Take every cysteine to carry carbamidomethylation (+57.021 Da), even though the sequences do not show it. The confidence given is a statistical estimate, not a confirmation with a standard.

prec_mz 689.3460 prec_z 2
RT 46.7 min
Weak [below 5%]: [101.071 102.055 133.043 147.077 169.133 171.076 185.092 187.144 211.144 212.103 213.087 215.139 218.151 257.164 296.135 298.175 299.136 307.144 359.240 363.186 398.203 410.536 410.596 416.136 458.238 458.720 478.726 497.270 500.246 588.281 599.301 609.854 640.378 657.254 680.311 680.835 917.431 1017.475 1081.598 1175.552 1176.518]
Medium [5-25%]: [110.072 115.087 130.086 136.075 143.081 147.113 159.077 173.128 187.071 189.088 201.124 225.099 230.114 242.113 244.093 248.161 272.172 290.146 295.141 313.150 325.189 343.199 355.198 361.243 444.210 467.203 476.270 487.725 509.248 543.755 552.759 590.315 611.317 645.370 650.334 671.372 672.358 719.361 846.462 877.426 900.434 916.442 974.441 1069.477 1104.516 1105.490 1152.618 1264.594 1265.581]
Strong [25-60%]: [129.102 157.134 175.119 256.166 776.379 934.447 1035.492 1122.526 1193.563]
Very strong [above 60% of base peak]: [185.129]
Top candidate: IAASTGTGENDLTK (very high)
PTMs: none; Elemental formula: C56H96N16O24; Calculated monoisotopic mass: 1376.6783 Da; Mass error: -0.6 ppm; Explained intensity: 66%; Bond coverage: 13 of 13; Stretches of unproven order: none
Assignments: 102.055: Imm-E, 115.087: internal AA-CO, 129.102: y1-H2O, 130.086: y1-NH3, 143.081: internal AA, 147.113: y1, 157.134: a2, 159.077: internal AS, 171.076: internal ST-H2O, 185.129: b2, 187.071: internal GE, 187.144: internal LT-CO, 189.088: internal ST, 212.103: internal AAS-H2O, 215.139: internal LT, 230.114: internal AAS, 244.093: internal EN, 248.161: y2, 256.166: b3, 325.189: b4-H2O, 343.199: b4, 361.243: y3, 444.210: internal NDLT, 458.720: y9-H2O++, 476.270: y4, 509.248: y10-H2O++, 552.759: y11-H2O++, 588.281: y12-H2O++, 590.315: y5, 680.835: precursor-NH3++, 719.361: y6, 776.379: y7, 877.426: y8, 916.442: y9-H2O, 917.431: y9-NH3, 934.447: y9, 1017.475: y10-H2O, 1035.492: y10, 1104.516: y11-H2O, 1105.490: y11-NH3, 1122.526: y11, 1175.552: y12-H2O, 1193.563: y12, 1264.594: y13

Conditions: Material from Dreissena rostriformis bugensis was analysed. The protease used was trypsin. Instrument for these spectra: Q Exactive HF-X.